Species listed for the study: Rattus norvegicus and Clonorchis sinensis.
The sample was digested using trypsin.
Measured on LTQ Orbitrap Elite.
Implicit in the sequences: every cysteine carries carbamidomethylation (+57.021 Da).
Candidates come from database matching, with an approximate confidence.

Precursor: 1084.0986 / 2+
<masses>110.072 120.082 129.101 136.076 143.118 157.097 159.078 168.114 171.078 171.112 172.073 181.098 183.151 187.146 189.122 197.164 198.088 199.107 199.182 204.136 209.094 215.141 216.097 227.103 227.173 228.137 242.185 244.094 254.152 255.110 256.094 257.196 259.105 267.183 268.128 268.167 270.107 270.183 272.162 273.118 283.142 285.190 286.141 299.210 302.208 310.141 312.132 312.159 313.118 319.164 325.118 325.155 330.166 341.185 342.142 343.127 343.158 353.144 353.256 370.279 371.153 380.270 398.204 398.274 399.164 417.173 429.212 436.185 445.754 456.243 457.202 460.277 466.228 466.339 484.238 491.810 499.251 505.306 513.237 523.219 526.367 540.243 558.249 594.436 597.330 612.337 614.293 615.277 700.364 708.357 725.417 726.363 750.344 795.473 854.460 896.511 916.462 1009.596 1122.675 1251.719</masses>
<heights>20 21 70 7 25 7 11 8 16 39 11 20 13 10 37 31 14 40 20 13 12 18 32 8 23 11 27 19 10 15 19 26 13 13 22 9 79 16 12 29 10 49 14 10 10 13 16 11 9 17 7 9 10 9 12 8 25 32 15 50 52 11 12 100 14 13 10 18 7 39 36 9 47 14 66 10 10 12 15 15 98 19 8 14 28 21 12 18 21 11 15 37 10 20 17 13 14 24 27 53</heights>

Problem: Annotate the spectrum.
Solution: {"y2 +GL": 189.122, "y3 +L": 302.208, "y5 +TG": 460.277, "y10": 916.462, "b3 +KGV": 285.190, "b4 +L": 398.274, "b5 +K": 526.367, "b8 +PGD": 795.473, "b9 +T": 896.511, "b10 +L": 1009.596, "b11 +I": 1122.675, "b12 +E": 1251.719, "b14++ +PT": 725.417, "b17++ +SGN": 854.460, "y2-H2O": 171.112, "y8-H2O": 700.364, "b2-H2O": 168.114, "b3-H2O": 267.183, "b3-NH3": 268.167, "b4-H2O": 380.270, "a3": 257.196, "a4": 370.279, "PGD internal": 270.107, "GNT internal": 273.118, "DTL internal": 330.166, "PTSG internal": 343.158, "PGDT internal": 371.153, "KPGD internal": 398.204, "PTSGN internal": 457.202, "PGDTL internal": 484.238, "PTSGNT internal": 558.249}

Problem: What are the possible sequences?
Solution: KGVLKPGDTLIEPTSGNTGLGL
Reliability: very strong, 99%

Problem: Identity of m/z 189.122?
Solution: The annotation at m/z 189.122 is y2, which stands for the last 2 residues (GL), charge 1+.

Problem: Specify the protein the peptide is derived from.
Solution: cystathionine beta-synthase (CLF_110105, G7YK97, Clonorchis sinensis), residues 745 to 766 (other genes whose proteins hold it: 1).

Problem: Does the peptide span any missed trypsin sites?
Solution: Count: 1. Location: after K1.